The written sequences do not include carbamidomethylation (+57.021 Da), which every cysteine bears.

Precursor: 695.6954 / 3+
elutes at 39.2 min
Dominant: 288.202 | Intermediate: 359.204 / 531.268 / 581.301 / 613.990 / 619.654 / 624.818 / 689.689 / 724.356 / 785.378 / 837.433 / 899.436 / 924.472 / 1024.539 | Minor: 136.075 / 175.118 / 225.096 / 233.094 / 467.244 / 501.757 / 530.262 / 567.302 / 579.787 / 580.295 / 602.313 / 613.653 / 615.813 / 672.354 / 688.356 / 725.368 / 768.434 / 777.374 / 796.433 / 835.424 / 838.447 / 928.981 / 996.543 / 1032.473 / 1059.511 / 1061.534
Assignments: 175.118 y1+ | 288.202 y2+ | 724.356 y6+ | 924.472 y8+ | 1061.534 y9+ | 531.268 y9++ | 928.981 y16++ | 619.654 y16+++ | 1024.539 b9+ | 581.301 b10++ | 624.818 b11++ | 899.436 b16++ | 615.813 b11-H2O++ | 672.354 b12-H2O++ | 996.543 a9+ | 689.689 precursor-H2O+++ | 225.096 int(HS)
Candidates, best first: {"LDPIRNESVHSISSFDIR": "probable"}
Modifications: none
Precursor mass error: -0.3 ppm
Explained intensity: 63%
Protein match: WD_REPEATS_REGION domain-containing protein (npp-23, Q17872)
Organism: Caenorhabditis elegans
Neutral mass: 2084.064 Da

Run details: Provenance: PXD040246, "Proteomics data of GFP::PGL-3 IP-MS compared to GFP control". The biological material was derived from Caenorhabditis elegans. The protease used was trypsin. The measurements used Orbitrap Exploris 480 as the mass spectrometer and HCD for fragmentation.